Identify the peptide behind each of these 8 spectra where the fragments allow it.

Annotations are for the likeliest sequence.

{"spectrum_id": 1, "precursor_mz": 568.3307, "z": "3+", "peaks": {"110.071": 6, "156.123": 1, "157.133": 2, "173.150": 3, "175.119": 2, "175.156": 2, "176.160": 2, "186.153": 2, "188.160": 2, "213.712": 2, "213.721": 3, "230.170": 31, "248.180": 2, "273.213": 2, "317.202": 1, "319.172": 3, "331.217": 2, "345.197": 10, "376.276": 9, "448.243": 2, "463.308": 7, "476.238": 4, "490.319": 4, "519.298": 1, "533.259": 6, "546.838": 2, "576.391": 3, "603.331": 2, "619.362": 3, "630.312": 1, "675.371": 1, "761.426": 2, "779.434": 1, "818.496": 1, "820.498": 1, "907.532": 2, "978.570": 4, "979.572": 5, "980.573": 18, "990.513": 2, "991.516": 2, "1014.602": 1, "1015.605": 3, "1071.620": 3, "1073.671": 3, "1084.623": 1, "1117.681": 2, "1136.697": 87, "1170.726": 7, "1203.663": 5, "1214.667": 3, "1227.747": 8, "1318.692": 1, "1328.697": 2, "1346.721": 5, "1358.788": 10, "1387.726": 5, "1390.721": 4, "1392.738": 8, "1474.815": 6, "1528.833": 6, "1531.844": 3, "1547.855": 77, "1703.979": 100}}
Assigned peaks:
376.276 → y1 +K(+229.16)
490.319 → y2 +N
619.362 → y3 +E
1073.671 → y5 +PK(+229.16)
1170.726 → y6 +P
1227.747 → y7 +G
1358.788 → y8 +M
345.197 → b1 +(+229.16)-D
476.238 → b2 +M
533.259 → b3 +G
630.312 → b4 +P
1084.623 → b6 +PK(+229.16)
317.202 → a1
448.243 → a2
230.170 → whole tag
Potential peptides:
- (+229.16)-DMGPPK(+229.16)ENK(+229.16) | 0.90
Formula: C66[13C]12H130N15[15N]3O21S | Share of listed intensity explained: 20%

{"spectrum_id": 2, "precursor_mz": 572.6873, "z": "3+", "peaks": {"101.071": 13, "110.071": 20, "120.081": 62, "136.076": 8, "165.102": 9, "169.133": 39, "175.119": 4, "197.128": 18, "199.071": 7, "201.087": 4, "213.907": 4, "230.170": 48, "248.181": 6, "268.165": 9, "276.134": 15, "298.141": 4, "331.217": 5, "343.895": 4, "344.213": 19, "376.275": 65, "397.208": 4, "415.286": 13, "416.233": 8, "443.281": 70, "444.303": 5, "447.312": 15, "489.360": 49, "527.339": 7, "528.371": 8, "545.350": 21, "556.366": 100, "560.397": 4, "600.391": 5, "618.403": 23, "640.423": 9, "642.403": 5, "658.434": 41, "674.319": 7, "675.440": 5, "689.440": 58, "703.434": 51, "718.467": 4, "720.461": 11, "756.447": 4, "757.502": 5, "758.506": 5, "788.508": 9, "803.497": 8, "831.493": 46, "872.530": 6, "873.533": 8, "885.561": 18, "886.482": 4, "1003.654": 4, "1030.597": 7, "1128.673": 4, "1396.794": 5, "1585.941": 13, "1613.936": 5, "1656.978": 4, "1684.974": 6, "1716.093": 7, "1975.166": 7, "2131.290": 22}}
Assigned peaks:
376.275 → y1 +K(+229.16)
489.360 → y2 +L
618.403 → y3 +E
689.440 → y4 +A
788.508 → y5 +V
885.561 → y6 +P
344.213 → b1 +(+229.16)-N
443.281 → b2 +V
556.366 → b3 +I
703.434 → b4 +F
831.493 → b5 +Q
600.391 → y3-H2O
415.286 → a2
528.371 → a3
675.440 → a4
803.497 → a5
169.133 → int. PV-CO
197.128 → int. PV
201.087 → int. AE
268.165 → int. PVA
276.134 → int. FQ
397.208 → int. PVAE
101.071 → imm. Q
120.081 → imm. F
230.170 → whole tag
Potential peptides:
- (+229.16)-NVIFQPVAELK(+229.16) | 0.99
Formula: C75[13C]8H136N16[15N]2O20 | Share of listed intensity explained: 70%

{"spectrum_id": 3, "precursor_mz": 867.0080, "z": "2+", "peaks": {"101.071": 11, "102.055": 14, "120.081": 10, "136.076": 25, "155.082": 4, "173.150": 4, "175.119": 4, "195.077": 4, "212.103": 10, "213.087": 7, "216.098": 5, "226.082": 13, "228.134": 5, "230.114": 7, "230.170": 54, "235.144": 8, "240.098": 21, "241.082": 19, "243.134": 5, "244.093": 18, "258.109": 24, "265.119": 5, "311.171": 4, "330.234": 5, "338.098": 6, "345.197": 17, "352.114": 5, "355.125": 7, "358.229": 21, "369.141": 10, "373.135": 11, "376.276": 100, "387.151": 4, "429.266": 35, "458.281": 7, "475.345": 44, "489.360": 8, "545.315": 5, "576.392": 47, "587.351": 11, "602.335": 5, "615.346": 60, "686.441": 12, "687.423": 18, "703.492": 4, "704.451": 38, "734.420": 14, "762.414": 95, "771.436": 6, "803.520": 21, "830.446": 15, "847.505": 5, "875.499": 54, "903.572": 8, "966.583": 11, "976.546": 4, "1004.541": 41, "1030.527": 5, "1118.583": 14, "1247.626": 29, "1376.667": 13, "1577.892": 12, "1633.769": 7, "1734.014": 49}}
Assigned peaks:
376.276 → y1 +K(+229.16)
489.360 → y2 +L
703.492 → y4 +TL
903.572 → y6 +AE
345.197 → b1 +(+229.16)-D
458.281 → b2 +L
545.315 → b3 +S
602.335 → b4 +G
830.446 → b6 +LD
1030.527 → b8 +AE
102.055 → imm. E
230.170 → whole tag
Potential peptides:
- (+229.16)-DLSGLDAETLLK(+229.16) | 0.90
Formula: C71[13C]8H135N15[15N]2O25 | Share of listed intensity explained: 21%

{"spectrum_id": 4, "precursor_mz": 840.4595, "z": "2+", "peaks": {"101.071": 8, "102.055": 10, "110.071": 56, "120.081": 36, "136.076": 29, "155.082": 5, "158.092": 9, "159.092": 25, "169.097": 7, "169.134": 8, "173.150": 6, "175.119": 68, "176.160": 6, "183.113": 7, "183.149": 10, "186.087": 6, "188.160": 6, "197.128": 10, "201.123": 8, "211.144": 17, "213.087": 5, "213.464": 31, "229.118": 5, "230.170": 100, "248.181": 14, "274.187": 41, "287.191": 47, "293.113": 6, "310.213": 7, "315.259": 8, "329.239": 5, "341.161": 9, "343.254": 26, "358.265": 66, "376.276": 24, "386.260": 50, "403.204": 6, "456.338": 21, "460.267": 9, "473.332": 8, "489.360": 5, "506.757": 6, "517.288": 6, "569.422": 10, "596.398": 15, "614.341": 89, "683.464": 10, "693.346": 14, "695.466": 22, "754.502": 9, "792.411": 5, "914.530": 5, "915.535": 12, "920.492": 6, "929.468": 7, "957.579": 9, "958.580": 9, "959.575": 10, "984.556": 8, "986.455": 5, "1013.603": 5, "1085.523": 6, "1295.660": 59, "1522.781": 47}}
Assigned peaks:
175.119 → y1 +R
693.346 → y5
287.191 → b1 +(+229.16)-G
386.260 → b2 +V
596.398 → b4 +PL
695.466 → b5 +V
158.092 → y1-NH3
358.265 → a2
310.213 → int. VPL
102.055 → imm. E
120.081 → imm. F
136.076 → imm. Y
159.092 → imm. W
230.170 → whole tag
Potential peptides:
- (+229.16)-GVPLVYEAFNWR | 0.99
Formula: C78[13C]4H119N18[15N]O19 | Share of listed intensity explained: 41%

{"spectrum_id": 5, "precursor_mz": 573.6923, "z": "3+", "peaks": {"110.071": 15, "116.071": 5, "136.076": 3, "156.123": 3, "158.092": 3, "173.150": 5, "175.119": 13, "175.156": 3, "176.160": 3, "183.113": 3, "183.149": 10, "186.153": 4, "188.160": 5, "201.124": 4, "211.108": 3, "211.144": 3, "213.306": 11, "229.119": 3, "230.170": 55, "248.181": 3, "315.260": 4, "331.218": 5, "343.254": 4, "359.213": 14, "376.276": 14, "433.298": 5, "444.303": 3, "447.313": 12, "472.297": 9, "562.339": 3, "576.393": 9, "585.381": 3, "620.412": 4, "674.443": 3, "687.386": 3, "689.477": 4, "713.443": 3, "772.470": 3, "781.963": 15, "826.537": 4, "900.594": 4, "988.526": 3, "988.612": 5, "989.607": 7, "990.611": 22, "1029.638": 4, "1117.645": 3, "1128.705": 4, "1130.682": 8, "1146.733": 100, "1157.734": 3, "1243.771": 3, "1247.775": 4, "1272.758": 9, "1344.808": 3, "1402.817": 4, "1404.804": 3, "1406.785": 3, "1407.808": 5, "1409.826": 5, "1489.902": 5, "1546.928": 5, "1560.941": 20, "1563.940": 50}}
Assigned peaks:
376.276 → y1 +K(+229.16)
447.313 → y2 +A
562.339 → y3 +D
1146.733 → y6 +NLK(+229.16)
1247.775 → y7 +T
359.213 → b1 +(+229.16)-E
472.297 → b2 +I
687.386 → b4 +TN
1157.734 → b6 +LK(+229.16)
1272.758 → b7 +D
331.218 → a1
444.303 → a2
230.170 → whole tag
Potential peptides:
- (+229.16)-EITNLK(+229.16)DAK(+229.16) | 0.99
Formula: C68[13C]12H138N15[15N]3O22 | Share of listed intensity explained: 42%

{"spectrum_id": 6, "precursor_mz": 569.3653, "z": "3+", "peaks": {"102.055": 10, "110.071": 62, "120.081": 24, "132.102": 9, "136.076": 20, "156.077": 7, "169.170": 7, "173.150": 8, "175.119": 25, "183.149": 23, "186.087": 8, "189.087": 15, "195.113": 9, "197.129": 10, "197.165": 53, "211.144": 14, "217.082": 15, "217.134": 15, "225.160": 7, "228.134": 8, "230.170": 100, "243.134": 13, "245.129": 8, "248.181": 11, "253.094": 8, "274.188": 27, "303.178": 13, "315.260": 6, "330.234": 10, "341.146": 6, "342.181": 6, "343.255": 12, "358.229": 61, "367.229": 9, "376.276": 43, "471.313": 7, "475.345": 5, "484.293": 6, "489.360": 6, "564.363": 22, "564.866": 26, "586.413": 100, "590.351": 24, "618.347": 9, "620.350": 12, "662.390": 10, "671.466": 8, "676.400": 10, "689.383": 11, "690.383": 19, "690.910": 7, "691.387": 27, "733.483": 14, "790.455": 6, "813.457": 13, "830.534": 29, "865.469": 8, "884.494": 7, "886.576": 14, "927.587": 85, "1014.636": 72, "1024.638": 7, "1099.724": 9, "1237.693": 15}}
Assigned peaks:
376.276 → y1 +K(+229.16)
586.413 → y3 +LP
358.229 → b1 +(+229.16)-Q
471.313 → b2 +I
330.234 → a1
102.055 → imm. E
136.076 → imm. Y
230.170 → whole tag
Potential peptides:
- (+229.16)-QIYK(+229.16)ELPK(+229.16) | 0.80
- (+229.16)-QIYK(+229.16)EPLK(+229.16) | 0.05
- other | 0.15
Two adjacent residues could be the other way round.

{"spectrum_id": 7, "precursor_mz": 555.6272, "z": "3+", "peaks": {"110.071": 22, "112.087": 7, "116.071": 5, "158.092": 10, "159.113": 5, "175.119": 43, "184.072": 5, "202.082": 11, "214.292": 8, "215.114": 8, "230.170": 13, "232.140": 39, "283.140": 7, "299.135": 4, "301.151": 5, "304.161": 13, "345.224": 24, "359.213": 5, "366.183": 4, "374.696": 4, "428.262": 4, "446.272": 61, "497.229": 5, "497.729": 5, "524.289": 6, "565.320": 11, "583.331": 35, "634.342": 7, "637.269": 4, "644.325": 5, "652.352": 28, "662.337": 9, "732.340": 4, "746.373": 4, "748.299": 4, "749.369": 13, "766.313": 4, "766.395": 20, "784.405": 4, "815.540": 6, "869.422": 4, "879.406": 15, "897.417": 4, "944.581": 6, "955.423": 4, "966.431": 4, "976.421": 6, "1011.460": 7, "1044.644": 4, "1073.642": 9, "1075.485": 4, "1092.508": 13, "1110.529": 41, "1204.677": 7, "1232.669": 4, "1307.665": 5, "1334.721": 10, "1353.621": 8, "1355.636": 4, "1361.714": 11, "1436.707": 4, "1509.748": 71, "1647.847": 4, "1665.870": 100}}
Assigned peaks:
175.119 → y1 +R
304.161 → y2 +E
359.213 → b1 +(+229.16)-E
815.540 → b3 +VK(+229.16)
944.581 → b4 +E
1232.669 → b6 +QC(+57.02)
1361.714 → b7 +E
158.092 → y1-NH3
1204.677 → a6
112.087 → imm. R-NH3
230.170 → whole tag
Potential peptides:
- (+229.16)-EVK(+229.16)EQC(+57.02)EER | 0.90
Formula: C63[13C]8H119N17[15N]2O24S | Share of listed intensity explained: 15%

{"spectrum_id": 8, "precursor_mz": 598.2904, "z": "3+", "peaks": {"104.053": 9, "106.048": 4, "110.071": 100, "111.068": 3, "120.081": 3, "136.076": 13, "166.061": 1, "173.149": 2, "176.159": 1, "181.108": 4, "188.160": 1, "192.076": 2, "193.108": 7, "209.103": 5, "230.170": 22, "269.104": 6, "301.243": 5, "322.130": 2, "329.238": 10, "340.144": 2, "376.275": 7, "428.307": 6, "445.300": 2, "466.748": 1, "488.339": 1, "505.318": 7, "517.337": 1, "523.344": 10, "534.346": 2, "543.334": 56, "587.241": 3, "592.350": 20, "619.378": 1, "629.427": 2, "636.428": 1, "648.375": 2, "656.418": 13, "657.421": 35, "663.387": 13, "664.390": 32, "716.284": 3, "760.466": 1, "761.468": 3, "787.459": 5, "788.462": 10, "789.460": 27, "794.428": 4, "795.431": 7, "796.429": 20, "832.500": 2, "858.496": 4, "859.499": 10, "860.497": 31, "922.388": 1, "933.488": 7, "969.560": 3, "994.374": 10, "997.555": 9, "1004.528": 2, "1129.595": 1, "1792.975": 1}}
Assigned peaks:
376.275 → y1 +K(+229.16)
523.344 → y2 +F
636.428 → y3 +L
587.241 → b5
716.284 → b6 +E
994.374 → b8 +YD
120.081 → imm. F
136.076 → imm. Y
230.170 → whole tag
Potential peptides:
- (+42.01)-GTRDDEYDYLFK(+229.16) | 0.90
Formula: C78[13C]4H118N17[15N]O27 | Share of listed intensity explained: 12%

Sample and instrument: The biological source of the sample is Homo sapiens. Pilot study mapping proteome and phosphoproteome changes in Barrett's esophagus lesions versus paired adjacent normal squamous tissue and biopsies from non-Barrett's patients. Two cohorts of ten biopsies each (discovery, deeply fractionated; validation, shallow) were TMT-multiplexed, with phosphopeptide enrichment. The sample was digested using trypsin. Analysis was carried out on Q Exactive HF-X. The peak lists were processed by MaxQuant, which moves fragments of known charge to their 1+ m/z.